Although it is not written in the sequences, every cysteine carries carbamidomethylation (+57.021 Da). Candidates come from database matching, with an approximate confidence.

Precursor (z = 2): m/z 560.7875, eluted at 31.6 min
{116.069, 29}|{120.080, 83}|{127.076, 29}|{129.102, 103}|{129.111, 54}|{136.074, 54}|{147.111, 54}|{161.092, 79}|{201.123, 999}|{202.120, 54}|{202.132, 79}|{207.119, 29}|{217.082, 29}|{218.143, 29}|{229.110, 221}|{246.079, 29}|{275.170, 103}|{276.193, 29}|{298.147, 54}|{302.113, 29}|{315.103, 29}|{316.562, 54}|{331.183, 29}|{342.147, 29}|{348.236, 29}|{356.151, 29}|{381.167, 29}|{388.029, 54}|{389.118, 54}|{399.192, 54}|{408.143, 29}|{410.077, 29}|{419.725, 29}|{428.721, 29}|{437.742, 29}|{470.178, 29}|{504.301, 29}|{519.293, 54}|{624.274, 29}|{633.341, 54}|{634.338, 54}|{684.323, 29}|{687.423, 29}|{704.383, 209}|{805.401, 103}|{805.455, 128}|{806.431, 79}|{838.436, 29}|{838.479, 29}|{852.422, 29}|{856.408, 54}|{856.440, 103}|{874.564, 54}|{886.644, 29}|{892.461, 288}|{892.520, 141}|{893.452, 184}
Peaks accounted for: 147.111 is y1 +K, 218.143 is y2 +A, 275.170 is y3 +G, 519.293 is y5 +MI, 633.341 is y6 +N, 704.383 is y7 +A, 805.401 is y8 +T, 892.461 is y9 +S, 229.110 is b2 +DL, 129.102 is y1-H2O, 437.742 is y9-H2O++, 298.147 is b3-H2O, 399.192 is b4-H2O, 201.123 is a2, 893.452 is y9 13C
Matches:
1. DLSTANMIGAK 99%
Modifications: none | Elemental formula: C46H81N13O17S | Explained intensity: 57% | Backbone bonds with an ion: 8 of 10 | Neutral mass: 1119.560 Da | Order taken from the database: D1-L2, M7-I8

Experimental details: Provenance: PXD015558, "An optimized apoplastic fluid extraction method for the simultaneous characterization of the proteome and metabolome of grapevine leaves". The origin of the sample is Vitis vinifera. Sample details: material: leaf apoplastic fluid; extract: apoplastic proteins, methanol/ammonium acetate precipitated, in-gel trypsin digest. The peptides come from proteins digested with trypsin. Spectra from TripleTOF 6600.